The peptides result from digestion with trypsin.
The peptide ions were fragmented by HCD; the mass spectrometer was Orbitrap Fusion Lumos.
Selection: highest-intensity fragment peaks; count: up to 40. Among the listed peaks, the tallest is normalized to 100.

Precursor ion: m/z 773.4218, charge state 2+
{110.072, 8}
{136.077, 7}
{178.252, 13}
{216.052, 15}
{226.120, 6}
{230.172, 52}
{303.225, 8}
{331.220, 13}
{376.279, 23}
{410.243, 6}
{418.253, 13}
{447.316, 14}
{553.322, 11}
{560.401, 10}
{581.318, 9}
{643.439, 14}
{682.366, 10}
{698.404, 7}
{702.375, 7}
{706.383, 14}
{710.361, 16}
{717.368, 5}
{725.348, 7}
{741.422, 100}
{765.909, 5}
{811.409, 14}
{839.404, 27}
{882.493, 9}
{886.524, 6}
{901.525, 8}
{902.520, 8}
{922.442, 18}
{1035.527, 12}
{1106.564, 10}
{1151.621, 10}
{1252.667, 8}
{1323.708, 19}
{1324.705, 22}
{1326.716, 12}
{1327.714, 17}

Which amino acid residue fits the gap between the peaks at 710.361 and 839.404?
It works out to 129.043, which fits glutamate (E) (residue mass 129.043).

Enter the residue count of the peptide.
Residues: 9.

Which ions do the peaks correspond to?
376.279 is y1 +K[+229.1629], 447.316 is y2 +A, 560.401 is y3 +L, 331.220 is b1 +[+229.1629]-T, 418.253 is b2 +S, 581.318 is b3 +Y, 710.361 is b4 +E, 839.404 is b5 +E, 643.439 is y4-CH4SO, 901.525 is y6-CH4SO, 1151.621 is y8-CH4SO, 922.442 is b6-CH4SO, 1035.527 is b7-CH4SO, 1106.564 is b8-CH4SO, 303.225 is a1, 553.322 is a3, 682.366 is a4, 811.409 is a5, 741.422 is precursor-CH4SO++, 136.077 is Imm-Y, 230.172 is intact tag, 902.520 is y6-CH4SO iso1

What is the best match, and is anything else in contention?
[+229.1629]-TSYEEM[+15.9949]LAK[+229.1629] (almost certain, 99%)